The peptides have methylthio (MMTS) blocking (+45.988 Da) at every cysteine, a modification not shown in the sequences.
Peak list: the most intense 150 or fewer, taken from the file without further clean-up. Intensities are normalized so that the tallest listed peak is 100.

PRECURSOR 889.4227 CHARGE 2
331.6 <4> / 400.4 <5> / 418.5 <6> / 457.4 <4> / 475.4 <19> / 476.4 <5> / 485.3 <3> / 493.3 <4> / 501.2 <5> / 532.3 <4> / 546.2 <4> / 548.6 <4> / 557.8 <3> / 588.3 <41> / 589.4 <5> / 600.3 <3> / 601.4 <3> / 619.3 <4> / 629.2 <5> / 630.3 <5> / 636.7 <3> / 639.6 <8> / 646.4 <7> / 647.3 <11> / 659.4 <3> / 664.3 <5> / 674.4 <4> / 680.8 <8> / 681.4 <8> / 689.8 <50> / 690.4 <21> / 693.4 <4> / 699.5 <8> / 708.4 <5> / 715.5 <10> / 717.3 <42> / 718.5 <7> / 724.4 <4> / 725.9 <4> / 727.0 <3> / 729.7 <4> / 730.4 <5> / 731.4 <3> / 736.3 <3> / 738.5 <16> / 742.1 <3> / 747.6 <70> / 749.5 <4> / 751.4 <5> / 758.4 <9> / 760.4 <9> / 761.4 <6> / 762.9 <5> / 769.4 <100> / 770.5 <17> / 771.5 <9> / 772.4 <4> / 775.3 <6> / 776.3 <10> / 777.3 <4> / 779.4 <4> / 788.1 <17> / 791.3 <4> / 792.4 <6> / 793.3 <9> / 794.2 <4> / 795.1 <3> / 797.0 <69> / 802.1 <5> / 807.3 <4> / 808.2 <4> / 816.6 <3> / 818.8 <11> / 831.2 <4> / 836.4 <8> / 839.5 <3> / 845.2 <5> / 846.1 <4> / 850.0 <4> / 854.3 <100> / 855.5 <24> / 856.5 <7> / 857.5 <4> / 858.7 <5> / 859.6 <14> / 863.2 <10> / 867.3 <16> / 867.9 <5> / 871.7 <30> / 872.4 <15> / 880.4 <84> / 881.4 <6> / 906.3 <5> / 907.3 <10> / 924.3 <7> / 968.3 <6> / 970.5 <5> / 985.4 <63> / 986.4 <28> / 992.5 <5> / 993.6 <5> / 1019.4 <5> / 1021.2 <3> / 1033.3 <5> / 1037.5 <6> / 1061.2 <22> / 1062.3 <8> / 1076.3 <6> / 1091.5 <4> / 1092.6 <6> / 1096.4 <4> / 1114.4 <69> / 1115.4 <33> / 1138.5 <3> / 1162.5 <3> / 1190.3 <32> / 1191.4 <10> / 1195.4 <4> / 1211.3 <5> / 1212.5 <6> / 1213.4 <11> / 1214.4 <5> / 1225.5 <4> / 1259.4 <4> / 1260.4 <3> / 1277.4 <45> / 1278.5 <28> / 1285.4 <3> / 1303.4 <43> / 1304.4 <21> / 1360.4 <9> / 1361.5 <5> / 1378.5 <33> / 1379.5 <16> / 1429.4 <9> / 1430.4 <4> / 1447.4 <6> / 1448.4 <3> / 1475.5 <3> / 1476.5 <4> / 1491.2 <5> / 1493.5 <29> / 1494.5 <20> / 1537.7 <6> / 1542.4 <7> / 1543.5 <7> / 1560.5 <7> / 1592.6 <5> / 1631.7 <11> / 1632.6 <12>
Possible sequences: {"ANVDTYEMHELGSLAK": "very high, 99%"}
Modifications: none
Elemental formula: C76H120N20O27S
Calculated mass: 1776.8352 Da
Error: -2.5 ppm
Share of listed intensity explained: 60%
Protein's organism: Bemisia tabaci
Precursor neutral mass: 1776.831 Da
Stretches of unproven order: A1-N2, S13-L14
Ions assigned: 501.2 b5; 588.3 y6; 589.4 y6 iso1; 647.3 b6-17; 689.8 y12(2+); 717.3 y7; 718.5 y7 iso1; 747.6 y13(2+); 776.3 b7-17; 777.3 b7-17 iso1; 793.3 b7; 794.2 b7 iso1; 797.0 y14(2+); 836.4 y8-18; 854.3 y8; 855.5 y8 iso1; 880.4 precursor-18(2+); 906.3 b8-18; 924.3 b8; 968.3 y9-17; 985.4 y9; 986.4 y9 iso1; 1033.3 a9; 1061.2 b9; 1062.3 b9 iso1; 1096.4 y10-18; 1114.4 y10; 1115.4 y10 iso1; 1190.3 b10; 1191.4 b10 iso1; 1277.4 y11; 1278.5 y11 iso1; 1285.4 b11-18; 1303.4 b11; 1304.4 b11 iso1; 1360.4 b12; 1378.5 y12; 1379.5 y12 iso1; 1493.5 y13; 1494.5 y13 iso1; 1543.5 b14-17; 1560.5 b14; 1592.6 y14; 1631.7 b15; 1632.6 b15 iso1

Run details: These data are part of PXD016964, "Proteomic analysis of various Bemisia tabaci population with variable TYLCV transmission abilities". Taxonomy: Bemisia tabaci. Sample conditions: material: whole adult insects; medium: cotton seedlings. The sample was digested using trypsin. Spectra were acquired on LTQ Orbitrap Velos. Low-resolution MS/MS; allow 0.5 m/z on fragment masses.